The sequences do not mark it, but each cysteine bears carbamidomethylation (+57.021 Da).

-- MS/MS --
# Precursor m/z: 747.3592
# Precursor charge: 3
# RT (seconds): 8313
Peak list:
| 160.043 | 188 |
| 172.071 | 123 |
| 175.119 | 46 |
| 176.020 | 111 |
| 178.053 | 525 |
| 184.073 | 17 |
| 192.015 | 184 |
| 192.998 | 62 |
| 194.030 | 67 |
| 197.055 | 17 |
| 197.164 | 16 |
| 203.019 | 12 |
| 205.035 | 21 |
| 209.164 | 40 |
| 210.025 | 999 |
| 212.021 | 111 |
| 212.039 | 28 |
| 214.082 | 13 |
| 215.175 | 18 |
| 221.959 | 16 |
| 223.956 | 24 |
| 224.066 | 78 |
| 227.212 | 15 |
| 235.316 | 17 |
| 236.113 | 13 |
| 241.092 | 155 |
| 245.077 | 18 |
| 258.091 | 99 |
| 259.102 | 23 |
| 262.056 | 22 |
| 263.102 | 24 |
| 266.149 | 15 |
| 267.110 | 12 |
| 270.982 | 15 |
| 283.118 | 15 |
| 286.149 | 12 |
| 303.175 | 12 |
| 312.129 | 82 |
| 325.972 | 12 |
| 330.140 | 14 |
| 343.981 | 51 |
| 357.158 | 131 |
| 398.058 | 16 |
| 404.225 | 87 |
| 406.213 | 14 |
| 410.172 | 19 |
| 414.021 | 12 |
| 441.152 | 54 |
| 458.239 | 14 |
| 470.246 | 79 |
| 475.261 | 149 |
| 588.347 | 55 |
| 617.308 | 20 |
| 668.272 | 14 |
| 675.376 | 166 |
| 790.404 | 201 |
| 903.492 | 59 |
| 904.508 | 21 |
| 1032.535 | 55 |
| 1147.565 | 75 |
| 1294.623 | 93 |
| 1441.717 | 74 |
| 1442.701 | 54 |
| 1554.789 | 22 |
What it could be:
#1 [Carbamyl]-QSAPCVLFFDELDSIATQR 0.90
Molecular formula: C97H150N26O33S
Precursor mass error: -1.0 ppm
Bonds covered: 15 of 18
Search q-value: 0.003
Order not shown by the fragments: P4-V6, L7-F8
Peak annotations:
* 172.071 = b1
* 175.119 = y1
* 241.092 = b2-H2O
* 259.102 = b2
* 286.149 = y2-NH3
* 303.175 = y2
* 312.129 = b3-H2O
* 330.140 = b3
* 357.158 = int. PCV
* 404.225 = y3
* 410.172 = b4-NH3
* 458.239 = y4-NH3
* 470.246 = int. PCVL
* 475.261 = y4
* 588.347 = y5
* 617.308 = int. PCVLF
* 668.272 = b6-H2O
* 675.376 = y6
* 790.404 = y7
* 903.492 = y8
* 1032.535 = y9
* 1147.565 = y10
* 1294.623 = y11
* 1554.789 = y13

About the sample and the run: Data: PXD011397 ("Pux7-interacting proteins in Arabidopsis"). Derived from Arabidopsis thaliana. Sample conditions: material: seedlings; medium: liquid GM medium; extract: GFP-Trap pull-down eluate. Digestion protease: trypsin. Acquisition: HCD on Q Exactive.